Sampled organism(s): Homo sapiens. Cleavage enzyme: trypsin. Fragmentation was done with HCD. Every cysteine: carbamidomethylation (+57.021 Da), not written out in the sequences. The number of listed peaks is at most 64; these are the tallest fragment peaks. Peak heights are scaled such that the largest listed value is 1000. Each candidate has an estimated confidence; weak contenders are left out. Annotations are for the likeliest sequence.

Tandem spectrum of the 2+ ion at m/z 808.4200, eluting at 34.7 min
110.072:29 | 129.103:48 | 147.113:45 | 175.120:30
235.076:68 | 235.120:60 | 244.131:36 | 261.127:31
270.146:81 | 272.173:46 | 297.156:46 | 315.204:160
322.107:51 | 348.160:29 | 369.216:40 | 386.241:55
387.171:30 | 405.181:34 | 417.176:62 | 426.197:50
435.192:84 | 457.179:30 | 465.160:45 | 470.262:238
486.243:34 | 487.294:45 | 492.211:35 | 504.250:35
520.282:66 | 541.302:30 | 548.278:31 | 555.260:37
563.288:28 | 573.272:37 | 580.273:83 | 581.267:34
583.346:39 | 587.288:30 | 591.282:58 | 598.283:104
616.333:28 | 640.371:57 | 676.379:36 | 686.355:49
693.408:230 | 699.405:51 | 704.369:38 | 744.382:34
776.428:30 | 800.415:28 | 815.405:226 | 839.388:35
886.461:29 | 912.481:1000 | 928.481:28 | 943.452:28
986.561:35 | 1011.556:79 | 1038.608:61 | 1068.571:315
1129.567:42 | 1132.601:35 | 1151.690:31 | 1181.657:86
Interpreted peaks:
mz,ion
147.113,y1+
315.204,y3+
386.241,y4+
487.294,y5+
616.333,y6+
912.481,y9+
1011.556,y10+
1068.571,y11+
1181.657,y12+
435.192,b4+
548.278,b5+
704.369,b7+
1129.567,b11+
129.103,y1-H2O+
369.216,y4-NH3+
470.262,y5-NH3+
270.146,b3-H2O+
541.302,b6-CH4SO+
587.288,b6-H2O+
640.371,b7-CH4SO+
686.355,b7-H2O+
520.282,a5+
776.428,parent-CH4SO++
235.076,internal SM[Oxidation]
261.127,internal M[Oxidation]L
297.156,internal PAQ
322.107,internal SSM[Oxidation]
348.160,internal SM[Oxidation]L
405.181,internal SM[Oxidation]LG
426.197,internal PAQE
598.283,internal PAQETA
Interpretation: LSSM[Oxidation]LGVPAQETAPAK
Estimated confidence: 0.99
Modified residues: oxidation on M4
Molecular formula: C69H118N18O24S
Calculated mass: 1614.8287 Da
Observed mass: 1614.825 Da